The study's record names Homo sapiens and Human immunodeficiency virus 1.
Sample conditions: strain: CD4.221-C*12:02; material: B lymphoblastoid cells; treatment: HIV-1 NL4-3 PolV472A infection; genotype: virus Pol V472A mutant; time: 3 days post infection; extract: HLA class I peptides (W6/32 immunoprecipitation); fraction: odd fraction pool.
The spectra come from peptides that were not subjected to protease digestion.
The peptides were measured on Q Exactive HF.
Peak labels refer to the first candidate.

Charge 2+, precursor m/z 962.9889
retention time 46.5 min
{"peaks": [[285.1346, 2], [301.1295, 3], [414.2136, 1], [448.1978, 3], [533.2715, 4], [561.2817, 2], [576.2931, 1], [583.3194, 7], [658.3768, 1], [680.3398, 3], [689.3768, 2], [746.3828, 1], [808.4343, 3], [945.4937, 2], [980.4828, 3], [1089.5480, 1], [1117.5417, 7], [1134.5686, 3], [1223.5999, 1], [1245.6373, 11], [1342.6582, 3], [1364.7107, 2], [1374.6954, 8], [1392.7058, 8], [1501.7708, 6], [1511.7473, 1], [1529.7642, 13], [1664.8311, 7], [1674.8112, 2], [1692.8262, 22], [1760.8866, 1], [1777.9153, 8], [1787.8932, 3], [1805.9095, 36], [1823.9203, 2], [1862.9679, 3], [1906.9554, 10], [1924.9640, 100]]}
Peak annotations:
| m/z | ion |
|---|---|
| 285.1346 | internal FH |
| 301.1295 | internal HY |
| 414.2136 | internal HYL |
| 448.1978 | internal FHY |
| 533.2715 | y4 |
| 561.2817 | internal FHYL |
| 576.2931 | internal KFHY |
| 583.3194 | b5 |
| 680.3398 | y5 |
| 746.3828 | b6 |
| 808.4343 | y6 |
| 945.4937 | y7 |
| 980.4828 | b8 |
| 1089.5480 | a9 |
| 1117.5417 | b9 |
| 1245.6373 | b10 |
| 1342.6582 | y10 |
| 1364.7107 | a11 |
| 1374.6954 | b11-18 |
| 1392.7058 | b11 |
| 1501.7708 | a12 |
| 1511.7473 | b12-18 |
| 1529.7642 | b12 |
| 1664.8311 | a13 |
| 1674.8112 | b13-18 |
| 1692.8262 | b13 |
| 1777.9153 | a14 |
| 1787.8932 | b14-18 |
| 1805.9095 | b14 |
| 1924.9640 | parent |
Leading candidate: LPRTDYSFHKFHYLT
Estimated confidence: firm, 99%
Chemical formula: C92H129N23O23; Precursor mass error: +0.0 ppm; Cleavages seen: 9 of 14; From protein: HLA class II histocompatibility antigen, DP alpha 1 chain (HLA-DPA1, P20036); Order not fixed by the main ion series: L1-D5, S7-F8